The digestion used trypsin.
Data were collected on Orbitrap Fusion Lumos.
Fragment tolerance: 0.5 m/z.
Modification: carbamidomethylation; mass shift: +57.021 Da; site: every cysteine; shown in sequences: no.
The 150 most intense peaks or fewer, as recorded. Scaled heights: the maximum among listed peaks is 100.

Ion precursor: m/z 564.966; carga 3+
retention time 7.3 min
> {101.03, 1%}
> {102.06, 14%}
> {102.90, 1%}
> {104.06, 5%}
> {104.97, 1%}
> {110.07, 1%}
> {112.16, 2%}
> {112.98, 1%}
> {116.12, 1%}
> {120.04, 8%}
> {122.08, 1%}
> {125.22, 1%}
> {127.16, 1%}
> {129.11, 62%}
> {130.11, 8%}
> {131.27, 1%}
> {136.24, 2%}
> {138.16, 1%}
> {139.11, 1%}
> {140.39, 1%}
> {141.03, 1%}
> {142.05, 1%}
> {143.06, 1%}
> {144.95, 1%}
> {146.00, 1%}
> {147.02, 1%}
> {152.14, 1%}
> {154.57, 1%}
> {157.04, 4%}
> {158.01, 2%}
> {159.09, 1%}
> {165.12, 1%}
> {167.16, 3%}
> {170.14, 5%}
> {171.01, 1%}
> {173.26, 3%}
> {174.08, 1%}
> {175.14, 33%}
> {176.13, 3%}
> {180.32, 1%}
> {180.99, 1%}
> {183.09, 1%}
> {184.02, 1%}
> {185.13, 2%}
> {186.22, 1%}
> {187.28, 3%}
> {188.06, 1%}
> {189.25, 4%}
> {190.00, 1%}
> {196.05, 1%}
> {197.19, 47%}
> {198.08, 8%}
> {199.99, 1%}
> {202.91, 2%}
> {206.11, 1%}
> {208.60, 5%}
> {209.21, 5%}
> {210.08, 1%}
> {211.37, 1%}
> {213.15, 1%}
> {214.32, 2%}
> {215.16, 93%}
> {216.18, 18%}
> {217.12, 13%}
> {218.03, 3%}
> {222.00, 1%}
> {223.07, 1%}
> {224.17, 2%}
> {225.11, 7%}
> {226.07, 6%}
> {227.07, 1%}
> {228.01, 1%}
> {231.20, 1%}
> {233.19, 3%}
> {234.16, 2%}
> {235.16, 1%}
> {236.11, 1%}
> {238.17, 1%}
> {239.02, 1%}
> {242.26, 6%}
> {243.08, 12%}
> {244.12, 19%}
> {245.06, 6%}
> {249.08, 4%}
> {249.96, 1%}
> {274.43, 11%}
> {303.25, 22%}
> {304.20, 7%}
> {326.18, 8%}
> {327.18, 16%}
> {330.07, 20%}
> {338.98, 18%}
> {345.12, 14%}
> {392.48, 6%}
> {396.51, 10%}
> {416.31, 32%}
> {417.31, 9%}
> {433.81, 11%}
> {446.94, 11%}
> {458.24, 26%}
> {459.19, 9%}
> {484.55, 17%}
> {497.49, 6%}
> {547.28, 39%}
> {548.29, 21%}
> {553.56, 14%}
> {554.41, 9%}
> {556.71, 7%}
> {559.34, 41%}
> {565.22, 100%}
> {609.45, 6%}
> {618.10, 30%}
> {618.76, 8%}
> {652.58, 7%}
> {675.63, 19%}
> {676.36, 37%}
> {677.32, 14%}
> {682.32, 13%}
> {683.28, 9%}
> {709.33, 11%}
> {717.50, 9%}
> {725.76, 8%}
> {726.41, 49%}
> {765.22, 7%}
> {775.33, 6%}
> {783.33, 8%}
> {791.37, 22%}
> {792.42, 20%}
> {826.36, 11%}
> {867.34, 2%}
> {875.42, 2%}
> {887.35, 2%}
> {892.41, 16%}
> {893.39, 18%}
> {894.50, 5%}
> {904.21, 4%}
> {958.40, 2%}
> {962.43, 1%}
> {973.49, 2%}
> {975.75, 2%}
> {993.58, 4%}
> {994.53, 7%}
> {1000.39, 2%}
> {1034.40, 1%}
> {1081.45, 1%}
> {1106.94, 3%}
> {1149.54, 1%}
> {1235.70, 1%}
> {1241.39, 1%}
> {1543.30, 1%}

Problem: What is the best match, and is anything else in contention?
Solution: EITDKITTDEMIKR - 99%

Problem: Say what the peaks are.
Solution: 175.14 is y1 | 303.25 is y2 | 416.31 is y3 | 208.60 is y3++ | 547.28 is y4 | 274.43 is y4++ | 676.36 is y5 | 791.37 is y6 | 892.41 is y7 | 446.94 is y7++ | 993.58 is y8 | 497.49 is y8++ | 618.10 is y10++ | 675.63 is y11++ | 725.76 is y12++ | 484.55 is y12+++ | 243.08 is b2 | 157.04 is y1-H2O | 875.42 is y7-NH3 | 225.11 is b2-H2O | 326.18 is b3-H2O | 327.18 is b3-NH3 | 682.32 is b6-H2O | 102.06 is a1 | 215.16 is a2 | 104.06 is immonium M | 417.31 is y3 13C | 677.32 is y5 13C

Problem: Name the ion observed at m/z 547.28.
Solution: m/z 547.28 represents y4, namely the last 4 residues (MIKR), charge 1+.

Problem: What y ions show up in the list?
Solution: y1, y2, y3, y4, y5, y6, y7, y8, y10, y11 and y12.

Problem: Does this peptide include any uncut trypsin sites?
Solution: 2 missed, following K5 and K13.